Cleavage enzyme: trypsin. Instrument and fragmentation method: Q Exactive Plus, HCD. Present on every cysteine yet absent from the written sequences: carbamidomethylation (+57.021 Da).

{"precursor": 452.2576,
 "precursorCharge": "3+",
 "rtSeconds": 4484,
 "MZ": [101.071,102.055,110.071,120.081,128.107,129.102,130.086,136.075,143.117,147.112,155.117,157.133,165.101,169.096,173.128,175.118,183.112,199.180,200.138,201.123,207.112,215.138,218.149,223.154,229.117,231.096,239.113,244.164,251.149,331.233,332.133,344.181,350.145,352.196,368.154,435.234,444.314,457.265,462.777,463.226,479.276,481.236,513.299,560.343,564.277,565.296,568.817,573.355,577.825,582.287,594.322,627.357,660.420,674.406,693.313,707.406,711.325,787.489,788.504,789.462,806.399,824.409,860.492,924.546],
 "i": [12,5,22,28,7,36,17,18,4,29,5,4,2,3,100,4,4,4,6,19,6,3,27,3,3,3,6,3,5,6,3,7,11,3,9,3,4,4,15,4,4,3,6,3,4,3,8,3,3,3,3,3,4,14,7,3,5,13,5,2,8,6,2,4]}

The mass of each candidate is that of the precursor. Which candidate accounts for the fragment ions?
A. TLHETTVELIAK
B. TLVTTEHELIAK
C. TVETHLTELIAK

C - TVETHLTELIAK. Matched b and y ions per candidate: 10 for A, 7 for B and 13 for C.

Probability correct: 0.99
Assignments:
  102.055 E immonium
  110.071 H immonium
  129.102 y(1)-H2O
  130.086 y(1)-NH3
  147.112 y(1)
  173.128 a(2)
  183.112 b(2)-H2O
  200.138 y(2)-H2O
  201.123 b(2)
  215.138 int. LT
  218.149 y(2)
  223.154 int. HL-CO
  229.117 int. VE
  231.096 int. ET
  239.113 int. TH
  251.149 int. HL
  331.233 y(3)
  344.181 int. LTE
  350.145 int. ETH-H2O
  352.196 int. THL
  368.154 int. ETH
  444.314 y(4)
  457.265 int. LTEL
  462.777 y(8)^2
  481.236 int. ETHL
  513.299 y(9)^2
  568.817 y(10)-H2O^2
  573.355 y(5)
  577.825 y(10)^2
  627.357 y(11)^2
  674.406 y(6)
  787.489 y(7)
  924.546 y(8)